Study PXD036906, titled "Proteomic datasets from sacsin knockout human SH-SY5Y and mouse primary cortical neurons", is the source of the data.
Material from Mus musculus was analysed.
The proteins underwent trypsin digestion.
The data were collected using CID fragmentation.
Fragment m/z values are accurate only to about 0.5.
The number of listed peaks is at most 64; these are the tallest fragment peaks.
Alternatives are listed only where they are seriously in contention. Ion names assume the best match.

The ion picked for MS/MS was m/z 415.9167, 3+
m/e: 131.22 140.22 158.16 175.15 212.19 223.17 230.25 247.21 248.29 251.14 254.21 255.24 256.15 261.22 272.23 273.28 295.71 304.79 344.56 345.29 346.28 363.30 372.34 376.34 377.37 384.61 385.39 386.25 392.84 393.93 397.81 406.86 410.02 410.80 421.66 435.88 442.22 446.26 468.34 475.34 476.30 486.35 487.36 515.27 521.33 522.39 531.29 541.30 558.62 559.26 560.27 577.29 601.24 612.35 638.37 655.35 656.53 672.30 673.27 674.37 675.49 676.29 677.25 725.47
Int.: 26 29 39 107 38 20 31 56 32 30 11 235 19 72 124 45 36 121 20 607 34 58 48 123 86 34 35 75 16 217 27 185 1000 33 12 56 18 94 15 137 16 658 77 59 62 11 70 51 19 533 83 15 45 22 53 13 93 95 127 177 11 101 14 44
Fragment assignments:
376.34,y1
475.34,y2
638.37,y3
725.47,y4
363.30,y4^2+
521.33,b3
304.79,b4^2+
386.25,b5^2+
435.88,b6^2+
410.02,p-H2O^3+
476.30,y2 isotope
522.39,b3 isotope
Shortlist:
  (tmt)-GPHSYVK(tmt) (good)
PTMs: a TMT 6/10/11-plex tag on the N-terminus and a TMT 6/10/11-plex tag on K7
Theoretical neutral mass: 1244.7283 Da
Precursor error: -0.0 ppm
Matched intensity: 27%
Bonds covered: 4 of 6
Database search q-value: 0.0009
Species: Mus musculus
Precursor neutral mass: 1244.728 Da
Residues the ladder does not order: G1-H3